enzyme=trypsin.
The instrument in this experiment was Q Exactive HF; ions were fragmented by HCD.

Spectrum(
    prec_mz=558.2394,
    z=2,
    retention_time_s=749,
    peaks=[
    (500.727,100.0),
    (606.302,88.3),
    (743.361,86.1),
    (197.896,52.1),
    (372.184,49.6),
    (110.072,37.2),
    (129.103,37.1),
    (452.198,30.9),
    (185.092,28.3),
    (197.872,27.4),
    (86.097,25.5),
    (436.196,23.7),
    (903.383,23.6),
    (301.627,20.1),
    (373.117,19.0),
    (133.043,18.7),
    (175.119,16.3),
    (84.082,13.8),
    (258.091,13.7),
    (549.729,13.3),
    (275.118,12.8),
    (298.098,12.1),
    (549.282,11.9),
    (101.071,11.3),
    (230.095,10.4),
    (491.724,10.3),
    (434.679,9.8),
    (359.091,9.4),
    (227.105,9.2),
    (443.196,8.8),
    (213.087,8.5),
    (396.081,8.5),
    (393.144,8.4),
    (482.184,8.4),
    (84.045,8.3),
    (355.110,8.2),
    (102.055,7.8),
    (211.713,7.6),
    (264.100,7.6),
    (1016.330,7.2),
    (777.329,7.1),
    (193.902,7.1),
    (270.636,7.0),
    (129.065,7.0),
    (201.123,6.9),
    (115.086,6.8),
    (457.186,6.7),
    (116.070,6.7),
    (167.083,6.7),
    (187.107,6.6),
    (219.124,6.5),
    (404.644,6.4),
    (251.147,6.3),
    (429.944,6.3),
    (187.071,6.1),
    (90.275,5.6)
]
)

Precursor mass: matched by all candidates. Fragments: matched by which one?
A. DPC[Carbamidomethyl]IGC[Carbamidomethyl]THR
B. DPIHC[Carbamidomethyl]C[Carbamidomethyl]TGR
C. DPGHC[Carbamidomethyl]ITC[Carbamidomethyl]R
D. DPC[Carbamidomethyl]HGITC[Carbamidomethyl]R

Option D.

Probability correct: 0.99
Assignments: 175.12 is y1, 436.20 is y3, 549.28 is y4, 606.30 is y5, 743.36 is y6, 372.18 is y6 2+, 903.38 is y7, 452.20 is y7 2+, 500.73 is y8 2+, 213.09 is b2, 373.12 is b3, 443.20 is y7-H2O 2+, 491.72 is y8-H2O 2+, 355.11 is b3-H2O, 185.09 is a2, 549.73 is parent-NH3 2+, 230.10 is PC[Carbamidomethyl]-CO internal, 258.09 is PC[Carbamidomethyl] internal, 298.10 is C[Carbamidomethyl]H internal, 86.10 is imm(L/I), 110.07 is imm(H), 133.04 is imm(C(cam))